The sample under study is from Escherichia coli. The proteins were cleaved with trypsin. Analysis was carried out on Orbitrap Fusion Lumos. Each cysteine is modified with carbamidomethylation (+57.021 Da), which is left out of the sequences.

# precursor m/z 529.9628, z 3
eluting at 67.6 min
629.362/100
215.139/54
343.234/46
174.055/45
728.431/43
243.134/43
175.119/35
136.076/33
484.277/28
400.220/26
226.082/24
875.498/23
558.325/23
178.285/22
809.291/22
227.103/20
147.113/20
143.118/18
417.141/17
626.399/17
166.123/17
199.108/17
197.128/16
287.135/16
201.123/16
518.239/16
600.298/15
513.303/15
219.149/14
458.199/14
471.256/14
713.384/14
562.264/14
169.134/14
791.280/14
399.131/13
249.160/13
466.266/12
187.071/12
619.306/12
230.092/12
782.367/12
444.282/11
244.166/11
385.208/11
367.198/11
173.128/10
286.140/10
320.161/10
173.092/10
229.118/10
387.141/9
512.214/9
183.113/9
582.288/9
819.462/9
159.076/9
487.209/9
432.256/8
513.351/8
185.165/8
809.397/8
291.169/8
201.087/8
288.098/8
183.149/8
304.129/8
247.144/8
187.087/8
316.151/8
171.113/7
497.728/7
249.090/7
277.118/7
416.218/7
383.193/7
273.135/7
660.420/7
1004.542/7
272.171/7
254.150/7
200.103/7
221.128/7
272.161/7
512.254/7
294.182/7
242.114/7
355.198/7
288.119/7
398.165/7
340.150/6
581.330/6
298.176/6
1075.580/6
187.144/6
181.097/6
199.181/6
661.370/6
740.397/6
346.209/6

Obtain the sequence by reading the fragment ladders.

Precursor at m/z 529.9628 and 3+, hence neutral mass 1586.867 Da.

From the C-terminus, the y series, with water plus one proton (19.018) as its origin:
y1 147.113: +128.095 = K
y3 343.234: +196.121 = perhaps P + V (order unknown)
y4 444.282: +101.048 = T
y5 558.325: +114.043 = N
y6 629.362: +71.037 = A
y7 728.431: +99.069 = V
y8 875.498: +147.067 = F
y9 1004.542: +129.044 = E
y10 1075.580: +71.038 = A
Gap between the last y ion and the whole peptide (MH+): 512.29 = a gap, left open

b fragments, read from the N-terminus, starting with one proton (1.007):
b2 201.123: +200.116 = perhaps L/I + S, or T + V (order unknown)
b3 272.161: +71.038 = A
b4 400.220: +128.059 = Q
b5 513.303: +113.083 = L/I
b7 713.384: +200.081 = perhaps A + E (order unknown)

Combined: <gap 200.116>AQLAEFVANT<gap 196.121>K. These steps give only the mass of each gap. Read L as L or I.

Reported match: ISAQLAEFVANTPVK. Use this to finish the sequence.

200.116 Da is IS, whose residues add up to 200.116.
196.121 Da is PV, whose residues add up to 196.121.
The peptide's calculated mass is 1586.867 Da.

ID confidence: near certain, 99%
Peak annotations:
y6 629.362
y3 343.234
y7 728.431
b4 400.220
y8 875.498
y5 558.325
y1 147.113
internal SAQ 287.135
b2 201.123
b5 513.303
b7 713.384
y4 444.282
a3 244.166
a2 173.128
b2-H2O 183.113
b4-NH3 383.193
y9 1004.542
b3-H2O 254.150
b3 272.161
internal TPV 298.176
y10 1075.580